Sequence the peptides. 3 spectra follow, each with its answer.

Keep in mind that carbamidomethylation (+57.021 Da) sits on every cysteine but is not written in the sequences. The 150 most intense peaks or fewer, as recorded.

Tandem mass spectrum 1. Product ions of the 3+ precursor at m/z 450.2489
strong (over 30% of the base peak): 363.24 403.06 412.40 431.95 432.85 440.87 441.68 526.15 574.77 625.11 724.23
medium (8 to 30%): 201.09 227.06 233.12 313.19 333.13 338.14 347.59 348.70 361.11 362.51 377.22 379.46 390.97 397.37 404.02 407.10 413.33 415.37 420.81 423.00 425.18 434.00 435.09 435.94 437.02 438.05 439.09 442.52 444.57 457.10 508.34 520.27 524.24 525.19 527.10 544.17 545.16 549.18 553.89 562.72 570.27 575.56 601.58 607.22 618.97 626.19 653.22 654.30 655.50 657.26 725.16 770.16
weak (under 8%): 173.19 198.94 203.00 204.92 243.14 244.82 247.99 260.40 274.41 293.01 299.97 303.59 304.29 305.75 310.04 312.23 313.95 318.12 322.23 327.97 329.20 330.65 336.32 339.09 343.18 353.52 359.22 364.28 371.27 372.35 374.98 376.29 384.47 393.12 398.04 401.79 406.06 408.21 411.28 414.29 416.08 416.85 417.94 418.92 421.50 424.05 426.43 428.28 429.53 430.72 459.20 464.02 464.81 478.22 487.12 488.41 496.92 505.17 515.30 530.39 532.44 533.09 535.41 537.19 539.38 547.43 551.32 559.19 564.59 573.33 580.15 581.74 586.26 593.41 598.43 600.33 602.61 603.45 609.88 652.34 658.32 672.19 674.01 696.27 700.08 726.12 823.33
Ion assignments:
ion	m/z
y10++	574.77
b5 or y9++	526.15
y6	724.23
y11++ or b6	625.11
y7++	412.40
b6++	313.19
y5	653.22
y6 isotope	725.16
y6++	362.51
b7++	348.70
y4	524.24
b6-H2O	607.22
b2	201.09
y5 isotope	654.30
y3	361.11
b7	696.27
y7	823.33
Proposed peptide: VTPEVVAEYTLK - 99%

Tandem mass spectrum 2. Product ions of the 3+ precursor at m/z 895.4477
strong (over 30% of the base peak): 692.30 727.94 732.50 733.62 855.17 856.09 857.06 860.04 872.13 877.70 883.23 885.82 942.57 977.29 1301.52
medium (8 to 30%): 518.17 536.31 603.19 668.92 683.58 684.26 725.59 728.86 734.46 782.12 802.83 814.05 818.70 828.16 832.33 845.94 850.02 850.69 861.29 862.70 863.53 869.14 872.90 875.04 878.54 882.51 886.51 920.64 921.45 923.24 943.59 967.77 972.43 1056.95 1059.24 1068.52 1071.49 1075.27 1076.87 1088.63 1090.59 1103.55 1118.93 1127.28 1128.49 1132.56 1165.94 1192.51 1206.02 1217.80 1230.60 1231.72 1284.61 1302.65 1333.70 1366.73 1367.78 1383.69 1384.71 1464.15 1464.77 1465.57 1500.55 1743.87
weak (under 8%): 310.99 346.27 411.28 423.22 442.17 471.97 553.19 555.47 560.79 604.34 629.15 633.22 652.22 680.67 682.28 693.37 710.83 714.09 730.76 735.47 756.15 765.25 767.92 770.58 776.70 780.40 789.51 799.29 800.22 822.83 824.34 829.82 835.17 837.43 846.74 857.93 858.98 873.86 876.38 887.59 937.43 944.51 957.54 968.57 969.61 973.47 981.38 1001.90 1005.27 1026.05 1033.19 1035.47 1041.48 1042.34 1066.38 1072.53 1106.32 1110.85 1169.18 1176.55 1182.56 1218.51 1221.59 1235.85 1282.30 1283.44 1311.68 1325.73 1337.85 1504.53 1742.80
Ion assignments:
ion	m/z
y12++	692.30
y6	732.50
b16++	872.13
y13++	727.94
y8	942.57
b12	1301.52
y17++ or b18++	977.29
y8 isotope	943.59
b11	1230.60
b12 isotope	1302.65
y12	1383.69
y16++ or b17++	920.64
y4	518.17
b11 isotope	1231.72
y12-H2O++	683.58
b22++	1206.02
b6	603.19
y12 isotope	1384.71
y9++	536.31
b20-H2O++	1075.27
y9	1071.49
b16	1742.80
y9 isotope	1072.53
y22++	1235.85
b6 isotope	604.34
Proposed peptide: LTDTTAELQEQAPTNEPITLDQQK - 99%

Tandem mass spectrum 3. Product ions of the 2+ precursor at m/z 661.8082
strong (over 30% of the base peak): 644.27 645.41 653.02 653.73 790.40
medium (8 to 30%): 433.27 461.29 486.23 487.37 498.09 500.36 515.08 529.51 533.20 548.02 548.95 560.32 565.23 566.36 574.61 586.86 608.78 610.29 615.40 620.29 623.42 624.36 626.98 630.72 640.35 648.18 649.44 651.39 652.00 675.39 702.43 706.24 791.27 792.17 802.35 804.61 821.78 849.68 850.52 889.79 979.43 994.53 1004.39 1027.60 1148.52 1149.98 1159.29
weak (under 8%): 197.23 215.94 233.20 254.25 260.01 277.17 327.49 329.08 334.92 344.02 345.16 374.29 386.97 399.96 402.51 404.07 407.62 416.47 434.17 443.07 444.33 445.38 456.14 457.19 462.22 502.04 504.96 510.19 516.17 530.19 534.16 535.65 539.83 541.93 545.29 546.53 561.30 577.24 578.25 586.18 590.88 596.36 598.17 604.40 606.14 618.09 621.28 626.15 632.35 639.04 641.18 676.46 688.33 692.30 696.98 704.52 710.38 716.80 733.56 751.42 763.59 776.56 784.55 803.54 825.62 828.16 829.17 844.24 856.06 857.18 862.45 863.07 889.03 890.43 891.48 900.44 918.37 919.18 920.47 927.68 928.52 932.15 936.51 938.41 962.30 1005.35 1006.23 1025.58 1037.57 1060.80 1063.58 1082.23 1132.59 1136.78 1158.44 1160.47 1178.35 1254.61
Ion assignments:
ion	m/z
prec-H2O++	653.02
y7	790.40
prec-NH3++	653.73
y9	1004.39
y4	461.29
y6	675.39
y11	1148.52
b7	648.18
b6	533.20
y5	560.32
a7	620.29
y4 isotope	462.22
y6 isotope	676.46
b9	862.45
y9 isotope	1005.35
b6 isotope	534.16
y3	374.29
Proposed peptide: SSGSDVDDVSNLK - 99%

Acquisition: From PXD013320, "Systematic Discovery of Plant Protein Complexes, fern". Sampled organism(s): Ceratopteris richardii. The proteins were cleaved with trypsin. For these measurements the instrument was Orbitrap Fusion. The fragment scans are low resolution (about ±0.5 m/z).